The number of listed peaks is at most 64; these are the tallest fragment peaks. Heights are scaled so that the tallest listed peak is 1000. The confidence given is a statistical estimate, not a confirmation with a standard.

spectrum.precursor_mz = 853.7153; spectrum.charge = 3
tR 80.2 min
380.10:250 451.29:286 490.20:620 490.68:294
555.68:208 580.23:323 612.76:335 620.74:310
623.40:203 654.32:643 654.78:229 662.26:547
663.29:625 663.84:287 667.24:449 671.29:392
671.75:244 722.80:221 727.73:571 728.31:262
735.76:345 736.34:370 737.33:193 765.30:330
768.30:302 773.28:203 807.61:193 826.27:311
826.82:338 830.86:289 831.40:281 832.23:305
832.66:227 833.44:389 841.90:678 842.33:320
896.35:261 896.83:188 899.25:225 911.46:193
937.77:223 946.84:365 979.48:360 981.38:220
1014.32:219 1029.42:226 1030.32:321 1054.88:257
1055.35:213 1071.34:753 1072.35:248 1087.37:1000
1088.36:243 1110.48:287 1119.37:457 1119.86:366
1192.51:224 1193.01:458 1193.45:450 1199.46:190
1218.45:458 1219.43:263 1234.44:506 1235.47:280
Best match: [+304.2071]-HSFTMAM[+15.9949]NTFGDMTSEEFR
Reliability: medium, 75%
Also possible: [+304.2071]-HSFTMAMNTFGDM[+15.9949]TSEEFR - very low, 20%
Localization is not certain.
Fragment matches for the leading candidate:
| m/z | ion |
|---|---|
| 451.29 | y3 +EFR |
| 580.23 | y4 +E |
| 667.24 | y5 +S |
| 768.30 | y6 +T |
| 899.25 | y7 +M |
| 1014.32 | y8 +D |
| 1071.34 | y9 +G |
| 1218.45 | y10 +F |
| 826.82 | y14(2+) |
| 979.48 | b6 |
| 490.20 | b6(2+) |
| 620.74 | b8(2+) +M[+15.9949]N |
| 671.29 | b9(2+) +T |
| 773.28 | b11(2+) +FG |
| 830.86 | b12(2+) +D |
| 896.35 | b13(2+) +M |
| 946.84 | b14(2+) +T |
| 1054.88 | b16(2+) +SE |
| 1119.37 | b17(2+) +E |
| 1193.01 | b18(2+) +F |
| 981.38 | b15-H2O(2+) |
| 1110.48 | b17-H2O(2+) |
| 1072.35 | y9+i |
| 1219.43 | y10+i |

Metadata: Sampled organism(s): Macaca mulatta. Experimental condition: run type: fraction series; material: seminal fluid; mixed conditions: pre-THC, moderate THC, heavy THC and post-discontinuation samples plus pooled reference. The protease used was trypsin. Instrument used: Orbitrap Fusion. Fragment masses are of low resolution, good to about 0.5 m/z.